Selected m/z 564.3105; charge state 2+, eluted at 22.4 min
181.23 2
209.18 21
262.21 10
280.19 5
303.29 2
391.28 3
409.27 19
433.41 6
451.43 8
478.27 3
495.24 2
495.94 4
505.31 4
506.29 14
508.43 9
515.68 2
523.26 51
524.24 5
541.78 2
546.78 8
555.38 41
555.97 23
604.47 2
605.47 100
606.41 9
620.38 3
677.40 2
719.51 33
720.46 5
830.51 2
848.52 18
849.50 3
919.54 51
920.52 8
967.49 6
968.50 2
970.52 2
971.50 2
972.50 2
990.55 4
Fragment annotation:
y1 +K[TMTpro]: 451.43
y2 +G: 508.43
y3 +P: 605.47
y4 +N: 719.51
y5 +E: 848.52
y6 +A: 919.54
y7 +A: 990.55
y7^2: 495.94
b2 +HA: 209.18
b3 +A: 280.19
b4 +E: 409.27
b5 +N: 523.26
b6 +P: 620.38
b7 +G: 677.40
y1-H2O: 433.41
y5-H2O: 830.51
b3-H2O: 262.21
b4-H2O: 391.28
b5-H2O: 505.31
b5-NH3: 506.29
a2: 181.23
a5: 495.24
prec-H2O^2: 555.38
b5 iso1: 524.24
y3 iso1: 606.41
y4 iso1: 720.46
y5 iso1: 849.50
y6 iso1: 920.52
Peptide: HAAENPGK[TMTpro]
ID confidence: confident
PTMs: a TMTpro tag on K8; Explained intensity: 89%; Backbone bonds with an ion: 7 of 7; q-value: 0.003; Precursor neutral mass: 1126.606 Da; Stretches of unproven order: none

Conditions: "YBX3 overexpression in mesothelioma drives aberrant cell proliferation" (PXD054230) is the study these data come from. Sample species: Homo sapiens. Sample details: material: cultured cells; mixed conditions: mesothelioma patient-derived cell lines 7T, 8T, 13T and healthy primary control cells. The protein sample was treated with trypsin for digestion. Spectra were acquired by CID fragmentation; the instrument was Orbitrap Fusion Lumos. Fragments were measured at unit resolution, so match them within 0.5 m/z.